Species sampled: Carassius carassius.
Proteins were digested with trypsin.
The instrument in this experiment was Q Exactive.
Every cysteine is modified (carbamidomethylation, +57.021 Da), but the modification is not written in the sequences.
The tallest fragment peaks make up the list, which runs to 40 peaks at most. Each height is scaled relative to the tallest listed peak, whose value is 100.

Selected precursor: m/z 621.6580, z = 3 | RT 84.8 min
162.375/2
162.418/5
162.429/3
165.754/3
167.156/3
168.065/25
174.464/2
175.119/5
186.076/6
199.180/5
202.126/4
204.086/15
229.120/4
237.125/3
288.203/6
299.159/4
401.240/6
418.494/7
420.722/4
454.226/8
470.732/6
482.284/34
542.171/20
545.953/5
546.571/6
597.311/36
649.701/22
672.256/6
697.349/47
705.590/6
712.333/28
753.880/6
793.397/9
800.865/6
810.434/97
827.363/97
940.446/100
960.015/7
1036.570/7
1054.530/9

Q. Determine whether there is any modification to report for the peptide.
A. Yes, deamidation on N12.

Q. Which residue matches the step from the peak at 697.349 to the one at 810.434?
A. Spacing 113.085 -> leucine or isoleucine (L/I), residue mass 113.084.

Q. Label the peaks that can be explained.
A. 175.119: y1, 288.203: y2, 482.284: y4, 597.311: y5, 299.159: y5 2+, 712.333: y6, 827.363: y7, 940.446: y8, 470.732: y8 2+, 753.880: y13 2+, 229.120: b2, 697.349: b6, 810.434: b7, 454.226: int(PENI)

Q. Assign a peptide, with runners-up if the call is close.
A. DLKPENILLDDN[+0.9840]GHIR - 0.99

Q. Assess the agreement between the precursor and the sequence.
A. The calculated m/z comes out at 621.6584, for an error of -0.7 ppm.

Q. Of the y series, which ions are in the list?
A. y1, y2, y4, y5, y6, y7, y8 and y13.